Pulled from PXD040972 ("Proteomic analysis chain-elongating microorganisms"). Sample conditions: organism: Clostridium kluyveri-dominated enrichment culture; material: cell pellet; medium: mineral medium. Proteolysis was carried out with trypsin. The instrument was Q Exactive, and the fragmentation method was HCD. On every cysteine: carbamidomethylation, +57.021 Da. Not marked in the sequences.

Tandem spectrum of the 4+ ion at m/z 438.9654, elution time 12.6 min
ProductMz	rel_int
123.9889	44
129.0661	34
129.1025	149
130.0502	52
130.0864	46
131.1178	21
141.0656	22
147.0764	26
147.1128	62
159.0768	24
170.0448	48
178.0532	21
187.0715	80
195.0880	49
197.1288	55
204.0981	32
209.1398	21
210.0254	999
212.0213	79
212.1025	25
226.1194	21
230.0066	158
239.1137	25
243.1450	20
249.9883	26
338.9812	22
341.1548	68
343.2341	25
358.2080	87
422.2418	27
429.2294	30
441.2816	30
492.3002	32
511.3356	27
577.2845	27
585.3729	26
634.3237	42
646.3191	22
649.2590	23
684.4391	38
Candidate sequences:
  IQTHSETIHEHVHGQ (high)
Formula: C74H113N25O25; Calculated monoisotopic mass: 1751.8339 Da; Cleavages seen: 4 of 14; Measured neutral mass: 1751.832 Da; Order not shown by the fragments: I1-E10, H11-V12
Annotated peaks:
y1-H2O 129.0661
y1-NH3 130.0502
y1 147.0764
y2-NH3 187.0715
y2 204.0981
y4-NH3²⁺ 212.1025
y3 341.1548
y5 577.2845